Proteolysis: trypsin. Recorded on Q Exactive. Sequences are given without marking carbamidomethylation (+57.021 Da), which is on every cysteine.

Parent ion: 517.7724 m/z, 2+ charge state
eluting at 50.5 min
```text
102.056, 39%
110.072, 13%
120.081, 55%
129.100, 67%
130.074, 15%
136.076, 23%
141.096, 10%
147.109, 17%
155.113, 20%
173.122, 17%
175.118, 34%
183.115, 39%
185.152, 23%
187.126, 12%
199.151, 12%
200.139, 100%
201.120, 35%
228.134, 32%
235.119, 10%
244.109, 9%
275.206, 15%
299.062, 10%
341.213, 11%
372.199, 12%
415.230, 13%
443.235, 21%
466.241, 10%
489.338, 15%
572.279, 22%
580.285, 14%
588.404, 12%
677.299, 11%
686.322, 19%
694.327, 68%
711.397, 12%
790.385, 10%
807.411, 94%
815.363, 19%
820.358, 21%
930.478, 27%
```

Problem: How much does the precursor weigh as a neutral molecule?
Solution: The m/z less the proton mass (1.00728), all multiplied by 2, is 1033.530 Da.

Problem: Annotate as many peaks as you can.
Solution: 175.118 [y1 +R]; 466.241 [y3 +YQ]; 580.285 [y4 +N]; 694.327 [y5 +N]; 807.411 [y6 +L]; 228.134 [b2 +NL]; 677.299 [y5-NH3]; 790.385 [y6-NH3]; 200.139 [a2]; 136.076 [immonium Y]

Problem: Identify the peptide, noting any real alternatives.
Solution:
#1 NLLNNYQR, probability 99%